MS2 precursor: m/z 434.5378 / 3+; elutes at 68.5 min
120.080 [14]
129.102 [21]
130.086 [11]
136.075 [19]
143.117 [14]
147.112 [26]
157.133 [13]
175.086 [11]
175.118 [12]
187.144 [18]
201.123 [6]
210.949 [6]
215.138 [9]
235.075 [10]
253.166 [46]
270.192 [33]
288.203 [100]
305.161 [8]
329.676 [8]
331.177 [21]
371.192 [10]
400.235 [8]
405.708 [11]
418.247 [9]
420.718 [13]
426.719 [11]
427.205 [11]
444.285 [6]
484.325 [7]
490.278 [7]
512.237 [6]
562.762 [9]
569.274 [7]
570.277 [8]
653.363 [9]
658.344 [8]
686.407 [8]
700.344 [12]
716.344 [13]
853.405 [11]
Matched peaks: 147.112 is y1, 569.274 is y4, 716.344 is y5, 853.405 is y6, 427.205 is y6^2, 215.138 is b2, 129.102 is y1-H2O, 130.086 is y1-NH3, 331.177 is y2-H2O, 187.144 is a2, 120.080 is F immonium, 136.075 is Y immonium
Proposed sequence: LTSM[+15.9949]HFYGW[+15.9949]K
Probability correct: 0.35
Not ruled out: ITSM[+15.9949]HFYGW[+15.9949]K, probability 0.35
These differ only by I and L, which have the same mass.
Precursor neutral mass: 1300.592 Da

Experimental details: The sample: organism: Saccharomyces cerevisiae. Digestion protease: trypsin. Fragmented by HCD.